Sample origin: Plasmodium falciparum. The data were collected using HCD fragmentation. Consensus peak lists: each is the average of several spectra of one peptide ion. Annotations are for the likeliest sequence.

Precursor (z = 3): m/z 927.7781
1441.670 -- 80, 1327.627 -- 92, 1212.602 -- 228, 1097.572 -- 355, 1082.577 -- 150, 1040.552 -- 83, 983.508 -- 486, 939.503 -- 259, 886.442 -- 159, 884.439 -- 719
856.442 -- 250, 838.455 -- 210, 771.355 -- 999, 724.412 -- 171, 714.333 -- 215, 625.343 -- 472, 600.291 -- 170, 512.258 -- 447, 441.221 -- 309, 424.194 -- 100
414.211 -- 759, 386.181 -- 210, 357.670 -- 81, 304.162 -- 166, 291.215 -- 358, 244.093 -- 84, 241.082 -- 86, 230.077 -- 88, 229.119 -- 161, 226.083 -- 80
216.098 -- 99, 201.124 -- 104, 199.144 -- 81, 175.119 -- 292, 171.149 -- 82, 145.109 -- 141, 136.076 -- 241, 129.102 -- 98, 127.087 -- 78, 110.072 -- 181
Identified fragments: {"y1 +R": 175.12, "y2 +E": 304.16, "y3 +H": 441.22, "y4 +A": 512.26, "y5 +L": 625.34, "y6 +V": 724.41, "y7 +N": 838.46, "y8 +T": 939.50, "y9 +T": 1040.55, "y10 +G": 1097.57, "y11 +D": 1212.60, "y12 +D": 1327.63, "y13 +N": 1441.67, "b3 +(+144.10)-GPD": 414.21, "b4 +W": 600.29, "b5 +N": 714.33, "b6 +G": 771.36, "b7 +I": 884.44, "b8 +V": 983.51, "b9 +V": 1082.58, "y3-NH3": 424.19, "a7": 856.44, "int(VV-CO)": 171.15, "int(VV)": 199.14, "int(VE-CO)": 201.12, "int(TN)": 216.10, "int(EN-H2O)": 226.08, "int(VE)": 229.12, "int(ND)": 230.08, "int(EN)": 244.09, "Imm-H": 110.07, "tag ion": 145.11}
Sequence: (+144.10)-GPDWNGIVVEENDDGTTNVLAHER
Match probability: 0.99
Competing matches: none close
Modified residues: an iTRAQ 4-plex tag on the N-terminus
Calculated mass: 2780.3123 Da
Explained intensity: 86%
Bond coverage: 20 of 23
Order taken from the database: G1-D3